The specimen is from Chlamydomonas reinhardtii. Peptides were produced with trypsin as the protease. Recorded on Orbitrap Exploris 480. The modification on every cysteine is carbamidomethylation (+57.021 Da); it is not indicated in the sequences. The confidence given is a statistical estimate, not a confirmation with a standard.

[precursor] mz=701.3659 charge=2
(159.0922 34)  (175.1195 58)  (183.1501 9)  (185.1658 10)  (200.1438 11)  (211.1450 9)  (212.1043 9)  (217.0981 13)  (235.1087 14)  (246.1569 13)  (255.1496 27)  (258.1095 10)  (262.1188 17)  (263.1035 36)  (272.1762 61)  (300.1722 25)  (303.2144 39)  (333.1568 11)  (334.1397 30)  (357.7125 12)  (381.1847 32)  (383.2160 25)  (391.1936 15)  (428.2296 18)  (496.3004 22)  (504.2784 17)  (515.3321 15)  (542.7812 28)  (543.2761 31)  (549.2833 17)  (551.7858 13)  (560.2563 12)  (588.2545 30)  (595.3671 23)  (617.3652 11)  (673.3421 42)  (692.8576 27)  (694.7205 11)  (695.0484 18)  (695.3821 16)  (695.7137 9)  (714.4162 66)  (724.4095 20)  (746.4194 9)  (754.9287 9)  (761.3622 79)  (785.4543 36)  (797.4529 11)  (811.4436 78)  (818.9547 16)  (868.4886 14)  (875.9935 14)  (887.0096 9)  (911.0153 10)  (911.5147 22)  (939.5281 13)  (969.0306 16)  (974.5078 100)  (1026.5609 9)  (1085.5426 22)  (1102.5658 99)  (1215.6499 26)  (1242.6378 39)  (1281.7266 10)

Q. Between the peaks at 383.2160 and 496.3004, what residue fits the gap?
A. Subtraction gives 113.0844, which matches the residue mass of leucine or isoleucine (L/I) (113.0841).

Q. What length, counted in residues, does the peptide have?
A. 11 residues.

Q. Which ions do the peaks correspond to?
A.
- y1 +R, 175.1195
- y2 +A, 246.1569
- y3 +H, 383.2160
- y4 +I, 496.3004
- y5 +V, 595.3671
- y6 +E, 724.4095
- y7 +S, 811.4436
- y8 +Y, 974.5078
- y9 +Q, 1102.5658
- y9++, 551.7858
- y10 +L, 1215.6499
- b2 +WL, 300.1722
- b3 +Q, 428.2296
- y9-NH3, 1085.5426
- y9-H2O++, 542.7812
- y9-NH3++, 543.2761
- a2, 272.1762
- p-NH3++, 692.8576
- immonium W, 159.0922

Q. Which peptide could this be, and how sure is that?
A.
* WLQYSEVIHAR	0.99

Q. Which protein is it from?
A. Chlorophyll a-b binding protein, chloroplastic (LHCA3, A0ABF7PHF8), residues 86 to 96 (other genes whose proteins hold it: 1).

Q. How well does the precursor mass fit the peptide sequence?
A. By calculation the m/z is 701.3673, which means an error of -2.0 ppm.

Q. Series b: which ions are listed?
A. b2 and b3.